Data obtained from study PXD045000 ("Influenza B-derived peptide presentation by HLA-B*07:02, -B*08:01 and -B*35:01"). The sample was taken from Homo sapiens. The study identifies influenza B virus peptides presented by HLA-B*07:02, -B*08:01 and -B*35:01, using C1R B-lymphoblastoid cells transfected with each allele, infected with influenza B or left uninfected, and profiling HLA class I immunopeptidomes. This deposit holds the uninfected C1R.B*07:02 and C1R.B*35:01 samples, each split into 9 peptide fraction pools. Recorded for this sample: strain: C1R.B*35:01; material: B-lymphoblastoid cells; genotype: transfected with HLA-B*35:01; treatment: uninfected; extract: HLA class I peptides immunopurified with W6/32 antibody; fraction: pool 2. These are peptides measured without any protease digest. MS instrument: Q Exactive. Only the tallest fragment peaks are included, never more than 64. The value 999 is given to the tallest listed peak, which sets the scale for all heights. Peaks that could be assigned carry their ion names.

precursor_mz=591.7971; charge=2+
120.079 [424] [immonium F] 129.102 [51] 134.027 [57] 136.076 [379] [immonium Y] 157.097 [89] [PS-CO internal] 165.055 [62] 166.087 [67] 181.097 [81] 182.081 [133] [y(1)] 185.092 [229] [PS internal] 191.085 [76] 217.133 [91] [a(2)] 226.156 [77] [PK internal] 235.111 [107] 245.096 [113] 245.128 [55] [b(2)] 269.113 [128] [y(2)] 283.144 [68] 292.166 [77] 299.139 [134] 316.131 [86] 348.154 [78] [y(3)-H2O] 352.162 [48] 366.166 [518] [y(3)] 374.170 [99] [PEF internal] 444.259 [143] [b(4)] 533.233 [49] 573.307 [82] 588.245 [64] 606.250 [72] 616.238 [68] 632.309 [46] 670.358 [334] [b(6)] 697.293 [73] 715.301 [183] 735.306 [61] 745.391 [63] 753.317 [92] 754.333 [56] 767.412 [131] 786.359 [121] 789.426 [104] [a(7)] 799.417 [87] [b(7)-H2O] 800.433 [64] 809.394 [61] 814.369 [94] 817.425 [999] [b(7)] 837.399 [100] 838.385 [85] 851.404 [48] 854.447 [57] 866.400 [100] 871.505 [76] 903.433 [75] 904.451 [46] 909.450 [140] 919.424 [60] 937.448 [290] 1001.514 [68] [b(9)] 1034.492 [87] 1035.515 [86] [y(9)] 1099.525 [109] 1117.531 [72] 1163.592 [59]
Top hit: FPKAPEFPSY (confidence 0.99)
Calculated monoisotopic mass: 1181.5757 Da | Bonds covered: 7 of 9 | Protein match: Ubiquitin carboxyl-terminal hydrolase 48 (USP48, Q86UV5) | Protein's organism: Homo sapiens | Residues whose order the peaks leave open: K3-A4, P5-E6